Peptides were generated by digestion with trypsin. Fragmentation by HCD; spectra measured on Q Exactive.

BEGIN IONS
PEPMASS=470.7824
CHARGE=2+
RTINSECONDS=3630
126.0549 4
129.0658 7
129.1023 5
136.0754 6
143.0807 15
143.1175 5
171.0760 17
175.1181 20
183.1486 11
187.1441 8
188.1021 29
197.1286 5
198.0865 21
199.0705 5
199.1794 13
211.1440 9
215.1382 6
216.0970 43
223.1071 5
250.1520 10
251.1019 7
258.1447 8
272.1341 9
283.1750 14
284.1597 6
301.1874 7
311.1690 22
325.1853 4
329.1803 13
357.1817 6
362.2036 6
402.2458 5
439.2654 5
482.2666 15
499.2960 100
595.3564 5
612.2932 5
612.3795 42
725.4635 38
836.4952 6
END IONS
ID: NTLLPINR
Match confidence: 0.99
Explained intensity: 75%
Bonds covered: 5 of 7
Observed mass: 939.550 Da
Peaks accounted for:
* 175.12 = y1
* 183.15 = LP-CO internal
* 187.14 = TL-CO internal
* 188.10 = a2
* 197.13 = TL-H2O internal
* 198.09 = b2-H2O
* 199.07 = b2-NH3
* 211.14 = LP internal
* 215.14 = TL internal
* 216.10 = b2
* 250.15 = y4^2+
* 272.13 = y2-NH3
* 301.19 = a3
* 311.17 = b3-H2O
* 325.19 = PIN internal
* 329.18 = b3
* 402.25 = y3
* 482.27 = y4-NH3
* 499.30 = y4
* 595.36 = y5-NH3
* 612.38 = y5
* 725.46 = y6